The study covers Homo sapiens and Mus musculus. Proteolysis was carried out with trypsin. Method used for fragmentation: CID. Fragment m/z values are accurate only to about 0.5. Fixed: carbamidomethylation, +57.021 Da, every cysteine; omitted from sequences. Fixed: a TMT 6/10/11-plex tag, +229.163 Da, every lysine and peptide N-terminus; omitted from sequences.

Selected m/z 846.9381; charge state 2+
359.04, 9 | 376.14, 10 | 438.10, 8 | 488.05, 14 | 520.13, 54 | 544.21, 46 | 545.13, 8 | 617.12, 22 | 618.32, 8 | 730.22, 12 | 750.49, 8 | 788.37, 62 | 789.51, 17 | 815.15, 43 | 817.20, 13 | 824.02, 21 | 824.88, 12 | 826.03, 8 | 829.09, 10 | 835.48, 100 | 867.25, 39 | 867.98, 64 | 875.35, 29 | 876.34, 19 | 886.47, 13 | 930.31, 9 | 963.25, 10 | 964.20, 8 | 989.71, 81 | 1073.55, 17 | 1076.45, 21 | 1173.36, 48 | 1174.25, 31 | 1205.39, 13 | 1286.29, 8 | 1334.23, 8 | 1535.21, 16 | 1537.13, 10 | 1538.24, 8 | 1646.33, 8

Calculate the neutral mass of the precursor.
By the relation M = (m/z − 1.00728) × 2, M is 1691.862 Da.

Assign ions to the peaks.
| m/z | ion |
|---|---|
| 520.13 | y4 |
| 963.25 | y8 |
| 1076.45 | y9 +L |
| 1205.39 | y10 +E |
| 359.04 | b1 +E |
| 488.05 | b2 +E |
| 617.12 | b3 +E |
| 730.22 | b4 +L |
| 817.20 | b5 +S |
| 930.31 | b6 +L |
| 1173.36 | b8 +QD |
| 1286.29 | b9 +I |
| 964.20 | y8 isotope |
| 1174.25 | b8 isotope |

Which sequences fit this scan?
EEELSLQDITMR [confident, 99%]